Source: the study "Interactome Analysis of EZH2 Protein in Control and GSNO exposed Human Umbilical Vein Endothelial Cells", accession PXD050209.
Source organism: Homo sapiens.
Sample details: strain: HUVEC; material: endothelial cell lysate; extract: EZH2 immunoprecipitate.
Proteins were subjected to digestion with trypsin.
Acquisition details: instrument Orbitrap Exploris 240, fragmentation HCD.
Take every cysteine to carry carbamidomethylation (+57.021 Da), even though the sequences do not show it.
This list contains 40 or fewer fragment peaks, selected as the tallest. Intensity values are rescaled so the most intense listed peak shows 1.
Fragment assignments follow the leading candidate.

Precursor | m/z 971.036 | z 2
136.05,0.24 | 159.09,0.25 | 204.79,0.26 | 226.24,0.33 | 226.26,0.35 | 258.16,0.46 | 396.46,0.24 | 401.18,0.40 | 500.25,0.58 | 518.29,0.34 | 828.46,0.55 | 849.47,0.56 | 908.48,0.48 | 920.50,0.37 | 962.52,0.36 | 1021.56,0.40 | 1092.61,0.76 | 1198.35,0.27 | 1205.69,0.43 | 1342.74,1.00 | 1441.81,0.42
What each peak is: 518.29 (y5) | 908.48 (y8) | 1021.56 (y9) | 1092.61 (y10) | 1205.69 (y11) | 1342.74 (y12) | 1441.81 (y13) | 828.46 (y15(2+)) | 401.18 (b3) | 500.25 (b4) | 849.47 (b7) | 920.50 (b8) | 258.16 (a2) | 962.52 (p-NH3(2+)) | 159.09 (imm W)
Proposed peptide: WVDVVHLALYNLGVQSK
Match confidence: 99%
Competing matches: none in contention
Modifications: none
Elemental formula: C91H141N23O24
Share of listed intensity explained: 81%
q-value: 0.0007
Protein: PHD finger protein 19 (PHF19, Q5T6S3)
Protein positions: 260-276
Protein's organism: Homo sapiens
Precursor neutral mass: 1940.057 Da